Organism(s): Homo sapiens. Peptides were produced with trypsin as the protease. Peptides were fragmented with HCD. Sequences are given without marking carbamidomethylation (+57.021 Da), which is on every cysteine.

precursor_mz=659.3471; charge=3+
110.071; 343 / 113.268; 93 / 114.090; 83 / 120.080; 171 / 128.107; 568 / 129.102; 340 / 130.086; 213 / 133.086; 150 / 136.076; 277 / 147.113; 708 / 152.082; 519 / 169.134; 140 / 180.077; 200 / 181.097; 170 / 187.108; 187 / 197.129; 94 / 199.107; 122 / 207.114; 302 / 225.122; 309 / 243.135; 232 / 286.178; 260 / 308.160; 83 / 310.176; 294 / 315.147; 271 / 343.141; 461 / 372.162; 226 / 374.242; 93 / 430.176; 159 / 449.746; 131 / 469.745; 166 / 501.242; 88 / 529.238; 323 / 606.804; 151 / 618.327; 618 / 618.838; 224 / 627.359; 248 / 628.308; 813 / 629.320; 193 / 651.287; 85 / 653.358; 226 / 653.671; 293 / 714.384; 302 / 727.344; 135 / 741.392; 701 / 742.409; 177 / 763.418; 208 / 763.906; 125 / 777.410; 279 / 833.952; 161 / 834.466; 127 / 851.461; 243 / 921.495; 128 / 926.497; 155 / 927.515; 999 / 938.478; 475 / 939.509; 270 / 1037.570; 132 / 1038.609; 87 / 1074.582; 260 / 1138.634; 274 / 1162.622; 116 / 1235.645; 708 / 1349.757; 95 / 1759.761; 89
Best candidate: [+42.0106]-HYSVVLPTVSHSGFLYK
Chance of being right: 0.99
PTMs: acetylation on the N-terminus
Calculated mass: 1975.0203 Da
Error: -0.4 ppm
Explained intensity: 58%
Protein match: Arf-GAP with Rho-GAP domain, ANK repeat and PH domain-containing protein 1 (ARAP1, Q96P48)
Measured neutral mass: 1975.019 Da
Order taken from the database: P7-T8, S10-H11, G13-L15
Labelled peaks:
110.071 H immonium
120.080 F immonium
129.102 y(1)-H2O
130.086 y(1)-NH3
136.076 Y immonium
147.113 y(1)
152.082 a(1)
180.077 b(1)
181.097 internal PT-H2O
187.108 internal SV
199.107 internal PT
286.178 internal SVV
310.176 y(2)
315.147 a(2)
343.141 b(2)
430.176 b(3)
469.745 y(8)++
529.238 b(4)
618.327 y(11)++
627.359 y(5)
628.308 b(5)
653.671 parent-NH3+++
714.384 y(6)
741.392 b(6)
921.495 b(8)-H2O
938.478 y(8)
939.509 b(8)
1235.645 y(11)